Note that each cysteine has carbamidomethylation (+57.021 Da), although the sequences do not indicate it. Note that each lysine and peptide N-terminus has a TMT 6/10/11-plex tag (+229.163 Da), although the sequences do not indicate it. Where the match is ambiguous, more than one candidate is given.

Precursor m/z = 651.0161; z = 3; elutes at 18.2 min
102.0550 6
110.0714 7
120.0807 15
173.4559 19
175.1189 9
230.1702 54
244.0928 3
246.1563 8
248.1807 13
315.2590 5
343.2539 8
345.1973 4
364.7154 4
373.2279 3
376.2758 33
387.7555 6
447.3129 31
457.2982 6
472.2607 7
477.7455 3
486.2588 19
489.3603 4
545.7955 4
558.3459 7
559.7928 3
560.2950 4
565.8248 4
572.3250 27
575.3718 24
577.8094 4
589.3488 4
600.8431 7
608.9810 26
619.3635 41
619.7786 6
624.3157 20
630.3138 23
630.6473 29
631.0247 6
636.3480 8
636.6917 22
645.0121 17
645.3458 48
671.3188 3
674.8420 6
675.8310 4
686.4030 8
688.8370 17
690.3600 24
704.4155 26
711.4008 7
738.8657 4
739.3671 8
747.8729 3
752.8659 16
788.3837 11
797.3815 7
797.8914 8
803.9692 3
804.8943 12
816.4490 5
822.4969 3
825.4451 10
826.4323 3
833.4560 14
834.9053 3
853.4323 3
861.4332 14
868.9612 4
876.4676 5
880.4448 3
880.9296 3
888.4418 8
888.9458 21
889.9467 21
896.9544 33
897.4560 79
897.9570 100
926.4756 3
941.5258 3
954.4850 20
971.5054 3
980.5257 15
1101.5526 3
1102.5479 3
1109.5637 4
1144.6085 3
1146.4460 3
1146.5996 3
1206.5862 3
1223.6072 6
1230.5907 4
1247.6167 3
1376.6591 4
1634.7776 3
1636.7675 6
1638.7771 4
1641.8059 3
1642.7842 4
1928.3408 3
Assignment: LNDRNEFEEQAK - confident, 99%
Theoretical neutral mass: 1950.0212 Da
Mass error: +2.7 ppm
Intensity explained: 42%
Protein: Coiled-coil domain-containing protein 63 (CCDC63, Q8NA47)
Protein positions: 270-281
Observed mass: 1950.026 Da
Order taken from the database: none
Assigned peaks:
immonium E: 102.0550
immonium F: 120.0807
whole tag: 230.1702
internal-NE: 244.0928
a1: 315.2590
b1: 343.2539
b4++: 364.7154
y1: 376.2758
y2: 447.3129
b2: 457.2982
b6-NH3++: 477.7455
b6++: 486.2588
y3-NH3: 558.3459
b7++: 559.7928
b7++ isotope: 560.2950
b3: 572.3250
y3: 575.3718
b8++: 624.3157
p-H2O+++: 645.0121
y4-H2O: 686.4030
b9++: 688.8370
y9++: 690.3600
y4: 704.4155
b4-NH3: 711.4008
y10-H2O++: 738.8657
y10++: 747.8729
b10++: 752.8659
b11++: 788.3837
y11++: 804.8943
b5-NH3: 825.4451
y5: 833.4560
b6-NH3: 954.4850
b6: 971.5054
y6: 980.5257
b7-NH3: 1101.5526
b7-NH3 isotope: 1102.5479
y7: 1109.5637
y8-NH3: 1206.5862
y8: 1223.6072
b8-NH3: 1230.5907
b8: 1247.6167
b9: 1376.6591

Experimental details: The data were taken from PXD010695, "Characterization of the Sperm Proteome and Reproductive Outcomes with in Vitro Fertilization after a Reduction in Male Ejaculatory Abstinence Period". Origin (species): Homo sapiens. Digestion was done with trypsin. Measured on Orbitrap Fusion (HCD).